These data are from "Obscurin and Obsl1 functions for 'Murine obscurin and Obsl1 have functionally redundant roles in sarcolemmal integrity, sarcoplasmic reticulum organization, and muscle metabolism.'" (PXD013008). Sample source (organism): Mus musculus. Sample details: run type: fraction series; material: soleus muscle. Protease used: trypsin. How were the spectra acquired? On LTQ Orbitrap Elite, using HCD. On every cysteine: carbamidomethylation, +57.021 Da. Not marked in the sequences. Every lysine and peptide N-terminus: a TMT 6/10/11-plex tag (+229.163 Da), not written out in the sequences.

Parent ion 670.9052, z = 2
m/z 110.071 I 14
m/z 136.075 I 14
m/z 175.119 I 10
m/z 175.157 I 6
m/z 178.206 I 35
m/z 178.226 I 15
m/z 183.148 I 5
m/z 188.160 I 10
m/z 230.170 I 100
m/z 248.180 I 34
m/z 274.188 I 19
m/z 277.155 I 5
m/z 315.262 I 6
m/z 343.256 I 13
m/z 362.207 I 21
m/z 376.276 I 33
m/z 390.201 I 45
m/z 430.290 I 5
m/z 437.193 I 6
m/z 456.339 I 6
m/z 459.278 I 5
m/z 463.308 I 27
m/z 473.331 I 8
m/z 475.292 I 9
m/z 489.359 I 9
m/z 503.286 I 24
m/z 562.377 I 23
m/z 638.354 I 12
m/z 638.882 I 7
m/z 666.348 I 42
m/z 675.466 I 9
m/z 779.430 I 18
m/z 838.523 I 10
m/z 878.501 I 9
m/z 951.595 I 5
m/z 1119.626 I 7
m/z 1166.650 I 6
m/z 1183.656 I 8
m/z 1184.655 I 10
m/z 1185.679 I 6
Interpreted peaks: y1 (376.276), y2 (463.308), y3 (562.377), y4 (675.466), y5 (838.523), b1 (390.201), b2 (503.286), b3 (666.348), b4 (779.430), b5 (878.501), a1 (362.207), a2 (475.292), a3 (638.354), int(LY) (277.155), Y immonium (136.075), intact tag (230.170)
Top hit: CLYIVSK
Certainty: 0.99
PTMs: only the fixed ones
Bond coverage: 6 of 6
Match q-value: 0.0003
Source protein: Carnitine O-palmitoyltransferase 1, muscle isoform (Cpt1b, Q924X2)
Residues: 659-665
Taxon: Mus musculus
Specificity: one end was not made by the enzyme